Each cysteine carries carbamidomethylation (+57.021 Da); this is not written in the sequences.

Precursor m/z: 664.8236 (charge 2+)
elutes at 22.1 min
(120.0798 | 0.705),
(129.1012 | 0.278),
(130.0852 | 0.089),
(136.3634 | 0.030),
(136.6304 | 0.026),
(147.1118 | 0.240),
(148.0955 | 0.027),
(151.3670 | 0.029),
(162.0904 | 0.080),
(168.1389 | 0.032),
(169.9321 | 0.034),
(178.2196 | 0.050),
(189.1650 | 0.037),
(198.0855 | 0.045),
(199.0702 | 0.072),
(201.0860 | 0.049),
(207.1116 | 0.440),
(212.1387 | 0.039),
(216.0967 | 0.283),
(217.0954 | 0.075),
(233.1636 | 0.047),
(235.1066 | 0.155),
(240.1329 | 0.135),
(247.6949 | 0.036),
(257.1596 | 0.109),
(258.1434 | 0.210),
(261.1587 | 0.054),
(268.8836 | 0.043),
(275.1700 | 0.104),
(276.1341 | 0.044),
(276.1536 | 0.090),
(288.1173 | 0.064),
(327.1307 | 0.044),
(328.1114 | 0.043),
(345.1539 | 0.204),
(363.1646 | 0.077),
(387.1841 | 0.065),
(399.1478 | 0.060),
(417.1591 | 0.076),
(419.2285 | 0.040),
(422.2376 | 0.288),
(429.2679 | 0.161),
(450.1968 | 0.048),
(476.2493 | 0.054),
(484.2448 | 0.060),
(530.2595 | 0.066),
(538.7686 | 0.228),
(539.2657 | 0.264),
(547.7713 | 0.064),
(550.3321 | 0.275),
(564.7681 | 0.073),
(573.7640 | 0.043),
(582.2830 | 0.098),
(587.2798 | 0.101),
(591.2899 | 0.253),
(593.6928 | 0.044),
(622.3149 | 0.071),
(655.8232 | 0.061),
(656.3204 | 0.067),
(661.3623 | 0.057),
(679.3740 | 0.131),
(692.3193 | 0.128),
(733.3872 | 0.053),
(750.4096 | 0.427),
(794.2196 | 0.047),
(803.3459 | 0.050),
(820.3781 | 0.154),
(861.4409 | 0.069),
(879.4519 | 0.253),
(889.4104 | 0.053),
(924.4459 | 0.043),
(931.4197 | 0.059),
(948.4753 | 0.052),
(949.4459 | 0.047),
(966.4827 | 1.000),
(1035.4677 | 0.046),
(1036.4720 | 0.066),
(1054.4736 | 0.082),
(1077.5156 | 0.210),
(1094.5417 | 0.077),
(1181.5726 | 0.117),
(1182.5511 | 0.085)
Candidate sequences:
1. FSQSEAEKFQK: 99%
Molecular formula: C59H89N15O20 | Calculated monoisotopic mass: 1327.6408 Da | Precursor mass error: -6.2 ppm | Intensity explained: 76% | Bond coverage: 10 of 10 | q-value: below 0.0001 | Order taken from the database: none
Fragment ions:
m/z 147.1118: y1
m/z 275.1700: y2
m/z 422.2376: y3
m/z 550.3321: y4
m/z 679.3740: y5
m/z 750.4096: y6
m/z 879.4519: y7
m/z 966.4827: y8
m/z 1094.5417: y9
m/z 547.7713: y9^2
m/z 1181.5726: y10
m/z 591.2899: y10^2
m/z 235.1066: b2
m/z 363.1646: b3
m/z 450.1968: b4
m/z 1054.4736: b9
m/z 129.1012: y1-H2O
m/z 130.0852: y1-NH3
m/z 257.1596: y2-H2O
m/z 258.1434: y2-NH3
m/z 661.3623: y5-H2O
m/z 733.3872: y6-NH3
m/z 861.4409: y7-H2O
m/z 948.4753: y8-H2O
m/z 1077.5156: y9-NH3
m/z 538.7686: y9-H2O^2
m/z 539.2657: y9-NH3^2
m/z 582.2830: y10-H2O^2
m/z 217.0954: b2-H2O
m/z 345.1539: b3-H2O
m/z 1036.4720: b9-H2O
m/z 207.1116: a2
m/z 655.8232: parent-H2O^2
m/z 198.0855: int SQ-H2O
m/z 201.0860: int EA
m/z 216.0967: int SQ
m/z 276.1341: int FQ
m/z 288.1173: int SEA
m/z 417.1591: int SEAE
m/z 476.2493: int AEKF
m/z 120.0798: imm. F
m/z 656.3204: parent-H2O^2 M+1

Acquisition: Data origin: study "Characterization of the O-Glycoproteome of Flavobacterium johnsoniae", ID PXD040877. Taxon: Flavobacterium johnsoniae UW101. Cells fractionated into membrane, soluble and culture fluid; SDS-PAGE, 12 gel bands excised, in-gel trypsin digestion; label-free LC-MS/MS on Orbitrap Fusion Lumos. The sample: strain: UW101; material: soluble fraction; extract: SDS-PAGE gel bands, trypsin digest. Digestion enzyme: trypsin. MS used: Orbitrap Fusion Lumos.